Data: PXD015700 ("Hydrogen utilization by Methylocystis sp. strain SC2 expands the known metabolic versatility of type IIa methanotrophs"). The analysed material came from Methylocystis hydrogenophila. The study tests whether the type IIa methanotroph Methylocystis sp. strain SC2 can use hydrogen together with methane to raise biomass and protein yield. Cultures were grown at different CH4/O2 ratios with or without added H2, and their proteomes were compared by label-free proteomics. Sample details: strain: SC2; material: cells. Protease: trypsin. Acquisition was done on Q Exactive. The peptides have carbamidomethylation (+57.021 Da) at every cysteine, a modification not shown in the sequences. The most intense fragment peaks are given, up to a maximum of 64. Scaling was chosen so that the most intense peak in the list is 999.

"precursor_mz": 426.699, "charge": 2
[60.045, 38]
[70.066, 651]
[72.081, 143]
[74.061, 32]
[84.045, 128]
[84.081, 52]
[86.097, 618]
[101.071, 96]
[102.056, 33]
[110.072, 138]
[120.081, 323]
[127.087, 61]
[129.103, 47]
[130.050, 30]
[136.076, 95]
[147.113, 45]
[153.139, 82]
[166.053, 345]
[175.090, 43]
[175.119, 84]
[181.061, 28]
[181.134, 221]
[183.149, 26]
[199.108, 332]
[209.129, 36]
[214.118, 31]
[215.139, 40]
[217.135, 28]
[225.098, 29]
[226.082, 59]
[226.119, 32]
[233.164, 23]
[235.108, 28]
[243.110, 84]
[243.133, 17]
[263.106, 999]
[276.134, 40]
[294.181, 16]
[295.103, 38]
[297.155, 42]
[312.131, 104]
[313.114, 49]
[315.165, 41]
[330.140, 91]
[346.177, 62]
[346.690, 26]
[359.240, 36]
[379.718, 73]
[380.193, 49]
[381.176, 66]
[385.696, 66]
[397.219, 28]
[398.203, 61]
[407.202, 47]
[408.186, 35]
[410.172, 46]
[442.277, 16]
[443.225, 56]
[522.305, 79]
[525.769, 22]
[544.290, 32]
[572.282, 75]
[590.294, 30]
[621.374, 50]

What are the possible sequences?
QNSLFPM[Oxidation] (prob. 98%)

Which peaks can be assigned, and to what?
{"60.045": "immonium S", "70.066": "immonium P", "84.045": "immonium Q-17", "86.097": "immonium L/I", "101.071": "a1", "102.056": "y1-64", "120.081": "immonium F", "166.053": "y1", "199.108": "y2-64", "225.098": "b2-18", "226.082": "b2-17", "243.110": "b2", "263.106": "y2", "297.155": "internal NSL-18", "312.131": "b3-18", "313.114": "b3-17", "315.165": "internal NSL", "330.140": "b3", "346.177": "y3-64", "410.172": "y3", "443.225": "b4", "572.282": "b5-18", "590.294": "b5"}

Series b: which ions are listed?
b2, b3, b4 and b5.

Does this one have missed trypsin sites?
No missed sites.

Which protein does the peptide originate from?
SH3 domain-containing protein (F7D13_00035, A0ABX6EDG2, Methylocystis rosea), residues 154 to 160; the same sequence is also encoded elsewhere (other genes: 1).

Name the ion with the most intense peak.
The annotation at m/z 263.106 is y2, which stands for the last 2 residues (PM), charge 1+.